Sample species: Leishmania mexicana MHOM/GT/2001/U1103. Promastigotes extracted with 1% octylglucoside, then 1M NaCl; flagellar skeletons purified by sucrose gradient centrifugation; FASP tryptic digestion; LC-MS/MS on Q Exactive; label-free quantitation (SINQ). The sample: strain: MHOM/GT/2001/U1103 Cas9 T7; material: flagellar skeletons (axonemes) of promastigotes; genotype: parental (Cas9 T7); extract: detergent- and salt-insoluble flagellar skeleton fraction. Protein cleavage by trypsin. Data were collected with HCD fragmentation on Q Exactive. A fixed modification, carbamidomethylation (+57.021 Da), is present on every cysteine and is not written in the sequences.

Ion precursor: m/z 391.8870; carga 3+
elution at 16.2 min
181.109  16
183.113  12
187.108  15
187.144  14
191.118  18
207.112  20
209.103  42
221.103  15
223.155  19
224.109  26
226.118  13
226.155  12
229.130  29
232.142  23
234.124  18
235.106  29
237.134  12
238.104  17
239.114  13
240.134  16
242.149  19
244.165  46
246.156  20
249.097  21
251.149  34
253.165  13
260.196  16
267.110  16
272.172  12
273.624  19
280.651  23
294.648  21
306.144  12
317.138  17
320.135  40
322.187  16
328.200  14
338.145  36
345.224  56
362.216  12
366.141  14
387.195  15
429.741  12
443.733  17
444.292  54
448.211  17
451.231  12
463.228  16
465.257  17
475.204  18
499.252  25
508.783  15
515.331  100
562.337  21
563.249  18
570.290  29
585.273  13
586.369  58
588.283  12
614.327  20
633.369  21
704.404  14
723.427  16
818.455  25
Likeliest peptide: LHAEHAAVVAR - 99%
Modified residues: none
Theoretical neutral mass: 1172.6414 Da
Precursor mass error: -1.9 ppm
Share of listed intensity explained: 42%
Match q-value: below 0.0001
Stretches of unproven order: L1-H2, A10-R11
Fragment matches:
  223.155 a2
  226.118 b4^2
  229.130 y2-NH3
  242.149 internal AAV
  246.156 y2
  251.149 b2
  294.648 b5^2
  320.135 internal HAE-H2O
  322.187 b3
  328.200 y3-NH3
  338.145 internal HAE
  345.224 y3
  362.216 y7^2
  444.292 y4
  451.231 b4
  475.204 internal HAEH
  515.331 y5
  586.369 y6
  588.283 b5
  723.427 y7